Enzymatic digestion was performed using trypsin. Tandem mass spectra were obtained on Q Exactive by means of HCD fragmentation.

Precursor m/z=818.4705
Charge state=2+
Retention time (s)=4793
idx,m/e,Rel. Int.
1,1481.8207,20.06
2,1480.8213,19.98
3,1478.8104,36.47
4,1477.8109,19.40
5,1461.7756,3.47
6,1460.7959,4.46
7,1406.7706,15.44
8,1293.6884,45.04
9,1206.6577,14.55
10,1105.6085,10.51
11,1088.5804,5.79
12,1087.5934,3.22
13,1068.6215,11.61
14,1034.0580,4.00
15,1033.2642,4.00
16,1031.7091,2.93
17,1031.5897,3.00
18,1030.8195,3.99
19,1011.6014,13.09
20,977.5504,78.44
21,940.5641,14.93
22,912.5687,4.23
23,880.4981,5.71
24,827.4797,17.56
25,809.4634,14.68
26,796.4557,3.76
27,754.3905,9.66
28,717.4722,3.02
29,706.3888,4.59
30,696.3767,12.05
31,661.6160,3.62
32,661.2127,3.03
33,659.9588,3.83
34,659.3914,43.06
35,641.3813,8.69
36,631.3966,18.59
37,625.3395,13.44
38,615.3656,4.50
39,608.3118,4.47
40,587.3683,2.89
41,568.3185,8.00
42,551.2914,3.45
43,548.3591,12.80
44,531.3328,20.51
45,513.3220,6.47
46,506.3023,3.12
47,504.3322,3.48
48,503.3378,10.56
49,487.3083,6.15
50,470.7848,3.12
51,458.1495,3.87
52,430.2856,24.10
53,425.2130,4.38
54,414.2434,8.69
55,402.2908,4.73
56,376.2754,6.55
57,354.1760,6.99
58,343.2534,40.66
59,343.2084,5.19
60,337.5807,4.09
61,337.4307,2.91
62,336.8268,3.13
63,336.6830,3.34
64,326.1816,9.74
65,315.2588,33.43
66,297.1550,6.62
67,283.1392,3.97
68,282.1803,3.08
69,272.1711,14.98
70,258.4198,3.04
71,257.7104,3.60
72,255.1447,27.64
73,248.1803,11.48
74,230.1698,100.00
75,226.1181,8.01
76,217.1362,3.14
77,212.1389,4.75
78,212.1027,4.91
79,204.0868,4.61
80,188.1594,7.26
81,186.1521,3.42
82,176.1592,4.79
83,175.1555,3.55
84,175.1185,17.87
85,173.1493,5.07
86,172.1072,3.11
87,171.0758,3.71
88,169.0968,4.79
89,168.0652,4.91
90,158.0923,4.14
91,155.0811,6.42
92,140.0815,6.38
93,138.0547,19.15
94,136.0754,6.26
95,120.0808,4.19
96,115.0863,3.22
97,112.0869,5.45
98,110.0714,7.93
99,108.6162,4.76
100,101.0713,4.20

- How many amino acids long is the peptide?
  Peptide length = 15 residues.

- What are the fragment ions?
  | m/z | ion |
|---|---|
| 101.0713 | immonium Q |
| 112.0869 | immonium R-17 |
| 155.0811 | int GP |
| 158.0923 | y1-17 |
| 169.0968 | int PA |
| 175.1185 | y1 |
| 212.1027 | int GPG |
| 226.1181 | int QP |
| 230.1698 | whole tag |
| 255.1447 | y2-17 |
| 272.1711 | y2 |
| 282.1803 | int PAL |
| 283.1392 | int AGPG |
| 297.1550 | int QPA |
| 315.2588 | a1 |
| 326.1816 | y3-17 |
| 343.2084 | y3 |
| 343.2534 | b1 |
| 402.2908 | a2 |
| 414.2434 | y4 |
| 430.2856 | b2 |
| 503.3378 | a3 |
| 513.3220 | b3-18 |
| 531.3328 | b3 |
| 551.2914 | y6-17 |
| 568.3185 | y6 |
| 608.3118 | y7-17 |
| 625.3395 | y7 |
| 631.3966 | a4 |
| 641.3813 | b4-18 |
| 659.3914 | b4 |
| 696.3767 | y8 |
| 809.4634 | y9 |
| 827.4797 | b6 |
| 880.4981 | y10 |
| 912.5687 | a7 |
| 940.5641 | b7 |
| 977.5504 | y11 |
| 1011.6014 | b8 |
| 1068.6215 | b9 |
| 1088.5804 | y12-17 |
| 1105.6085 | y12 |
| 1206.6577 | y13 |
| 1293.6884 | y14 |

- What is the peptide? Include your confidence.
  (tmt)-LSTQPALAGPGAAPR (99%)

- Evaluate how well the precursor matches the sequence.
  m/z (calc) = 818.4726; error = -2.6 ppm.

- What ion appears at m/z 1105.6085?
  For m/z 1105.6085, the assignment is y12: the last 12 residues (QPALAGPGAAPR), charge 1+.

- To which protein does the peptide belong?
  Ubiquitin carboxyl-terminal hydrolase 8 (Usp8, Q80U87), residues 374 to 388.

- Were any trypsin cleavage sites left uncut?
  Missed cleavages: none.